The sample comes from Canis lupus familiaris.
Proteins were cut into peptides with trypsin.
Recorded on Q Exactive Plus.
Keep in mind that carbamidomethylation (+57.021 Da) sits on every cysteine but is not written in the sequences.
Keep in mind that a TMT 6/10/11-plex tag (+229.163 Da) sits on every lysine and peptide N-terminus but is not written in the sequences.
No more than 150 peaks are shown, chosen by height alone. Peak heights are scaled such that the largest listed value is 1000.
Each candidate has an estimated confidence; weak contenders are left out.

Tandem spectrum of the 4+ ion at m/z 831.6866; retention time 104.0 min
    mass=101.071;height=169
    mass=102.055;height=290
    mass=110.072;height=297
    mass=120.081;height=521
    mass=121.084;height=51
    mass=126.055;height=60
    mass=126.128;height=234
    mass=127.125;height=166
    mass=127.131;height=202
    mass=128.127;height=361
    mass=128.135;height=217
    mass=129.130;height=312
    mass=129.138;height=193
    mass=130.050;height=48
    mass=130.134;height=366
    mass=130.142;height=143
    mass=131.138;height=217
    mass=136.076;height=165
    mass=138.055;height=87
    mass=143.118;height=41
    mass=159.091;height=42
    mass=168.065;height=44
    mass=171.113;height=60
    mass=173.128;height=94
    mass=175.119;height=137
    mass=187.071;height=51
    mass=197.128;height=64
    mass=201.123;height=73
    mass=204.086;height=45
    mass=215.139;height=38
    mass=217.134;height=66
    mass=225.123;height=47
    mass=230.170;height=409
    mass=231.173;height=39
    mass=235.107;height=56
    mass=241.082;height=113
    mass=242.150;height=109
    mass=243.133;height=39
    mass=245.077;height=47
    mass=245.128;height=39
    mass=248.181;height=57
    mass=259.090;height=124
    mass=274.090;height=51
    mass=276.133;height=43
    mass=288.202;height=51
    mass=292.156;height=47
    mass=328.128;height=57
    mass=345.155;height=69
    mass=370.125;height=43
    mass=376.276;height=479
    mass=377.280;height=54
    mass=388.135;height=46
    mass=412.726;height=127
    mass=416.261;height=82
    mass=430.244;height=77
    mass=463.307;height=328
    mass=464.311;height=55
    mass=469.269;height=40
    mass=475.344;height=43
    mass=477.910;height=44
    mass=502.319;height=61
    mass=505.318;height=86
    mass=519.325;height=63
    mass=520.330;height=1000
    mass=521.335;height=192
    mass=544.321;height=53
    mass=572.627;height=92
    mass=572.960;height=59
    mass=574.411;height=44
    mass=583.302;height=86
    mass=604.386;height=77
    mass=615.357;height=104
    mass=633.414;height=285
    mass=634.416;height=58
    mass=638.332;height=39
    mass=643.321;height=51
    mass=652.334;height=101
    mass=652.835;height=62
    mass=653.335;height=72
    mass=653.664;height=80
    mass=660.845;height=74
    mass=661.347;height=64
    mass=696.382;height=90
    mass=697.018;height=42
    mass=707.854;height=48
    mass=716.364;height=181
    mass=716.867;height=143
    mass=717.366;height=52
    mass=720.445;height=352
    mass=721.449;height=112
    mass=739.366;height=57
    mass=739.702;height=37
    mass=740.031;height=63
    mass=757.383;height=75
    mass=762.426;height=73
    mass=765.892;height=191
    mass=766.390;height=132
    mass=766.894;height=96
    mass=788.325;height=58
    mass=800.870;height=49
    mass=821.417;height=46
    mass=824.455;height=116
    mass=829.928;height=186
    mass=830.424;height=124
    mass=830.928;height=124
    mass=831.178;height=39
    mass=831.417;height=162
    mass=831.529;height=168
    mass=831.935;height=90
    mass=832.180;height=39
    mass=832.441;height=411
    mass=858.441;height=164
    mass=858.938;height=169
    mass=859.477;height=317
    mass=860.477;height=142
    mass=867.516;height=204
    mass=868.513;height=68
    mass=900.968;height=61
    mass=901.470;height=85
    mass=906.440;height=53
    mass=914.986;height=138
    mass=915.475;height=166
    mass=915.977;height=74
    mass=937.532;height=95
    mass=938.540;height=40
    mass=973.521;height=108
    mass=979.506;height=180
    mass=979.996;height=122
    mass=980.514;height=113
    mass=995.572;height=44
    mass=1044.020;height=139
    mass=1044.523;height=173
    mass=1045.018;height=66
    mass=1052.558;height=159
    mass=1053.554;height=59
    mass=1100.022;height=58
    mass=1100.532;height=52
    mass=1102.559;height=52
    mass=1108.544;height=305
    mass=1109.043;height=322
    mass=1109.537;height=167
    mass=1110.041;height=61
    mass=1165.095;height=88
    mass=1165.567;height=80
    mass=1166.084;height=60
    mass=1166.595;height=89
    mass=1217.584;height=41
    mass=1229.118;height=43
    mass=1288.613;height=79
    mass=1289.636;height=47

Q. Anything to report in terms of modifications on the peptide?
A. Yes. Modification(s): deamidation on N7.

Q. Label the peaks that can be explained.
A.
* 101.071 = imm. Q
* 102.055 = imm. E
* 110.072 = imm. H
* 120.081 = imm. F
* 121.084 = imm. F isotope
* 126.128 = reporter
* 127.125 = reporter
* 127.131 = reporter
* 128.127 = reporter
* 128.135 = reporter
* 129.130 = reporter
* 129.138 = reporter
* 130.134 = reporter
* 130.142 = reporter
* 131.138 = reporter
* 143.118 = internal-GL-CO
* 171.113 = internal-GL
* 173.128 = internal-SL-CO
* 201.123 = internal-SL
* 215.139 = internal-EL-CO
* 225.123 = internal-EL-H2O
* 230.170 = intact tag
* 231.173 = intact tag isotope
* 235.107 = internal-FS
* 241.082 = internal-EE-H2O
* 242.150 = internal-LQ
* 243.133 = internal-EL
* 259.090 = internal-EE
* 276.133 = internal-QF
* 292.156 = b3++
* 370.125 = internal-EEE-H2O
* 376.276 = y1
* 377.280 = y1 isotope
* 388.135 = internal-EEE
* 412.726 = b5++
* 463.307 = y2
* 464.311 = y2 isotope
* 469.269 = b6++
* 477.910 = b10+++
* 502.319 = y3-H2O
* 520.330 = y3
* 521.335 = y3 isotope
* 572.627 = b13+++
* 572.960 = b13+++ isotope
* 583.302 = b3
* 633.414 = y4
* 634.416 = y4 isotope
* 643.321 = b9-H2O++
* 652.334 = b9++
* 652.835 = b9++ isotope
* 653.335 = b9++ 2nd isotope
* 696.382 = b4
* 707.854 = b10-NH3++
* 716.364 = b10++
* 716.867 = b10++ isotope
* 717.366 = b10++ 2nd isotope
* 720.445 = y5
* 721.449 = y5 isotope
* 739.366 = b17+++
* 739.702 = b17+++ isotope
* 740.031 = b17+++ 2nd isotope
* 757.383 = b11-NH3++
* 765.892 = b11++
* 766.390 = b11++ isotope
* 766.894 = b11++ 2nd isotope
* 821.417 = b12-NH3++
* 824.455 = b5
* 829.928 = b12++
* 830.424 = b12++ isotope
* 830.928 = b12++ 2nd isotope
* 858.441 = b13++
* 858.938 = b13++ isotope
* 867.516 = y6
* 868.513 = y6 isotope
* 914.986 = b14++
* 937.532 = b6
* 938.540 = b6 isotope
* 979.506 = b15++
* 995.572 = y7
* 1044.020 = b16++
* 1044.523 = b16++ isotope
* 1045.018 = b16++ 2nd isotope
* 1052.558 = b7
* 1053.554 = b7 isotope
* 1100.022 = b17-NH3++
* 1100.532 = b17-NH3++ isotope
* 1108.544 = b17++
* 1109.043 = b17++ isotope
* 1109.537 = b17++ 2nd isotope
* 1110.041 = b17++ 3rd isotope
* 1165.095 = b18++
* 1229.118 = b19++

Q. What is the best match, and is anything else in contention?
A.
1. SHELQLN[+0.9840]NHQVQGLEEELQFSLGSK [probable, 95%]
2. SHELQLNN[+0.9840]HQVQGLEEELQFSLGSK [unlikely, 5%]
These differ only in where the modification sits.

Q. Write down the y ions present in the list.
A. y1, y2, y3, y4, y5, y6 and y7.

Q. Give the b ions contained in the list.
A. b3, b4, b5, b6, b7, b9, b10, b11, b12, b13, b14, b15, b16, b17, b18 and b19.

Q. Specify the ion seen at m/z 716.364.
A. The peak at m/z 716.364 belongs to b10++, i.e. the first 10 residues (SHELQLNNHQ), charge 2+.

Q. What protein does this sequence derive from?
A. C4a anaphylatoxin (LOC481722, A0A8P0PB17), residues 1495 to 1519; it is shared, with other genes numbering 1.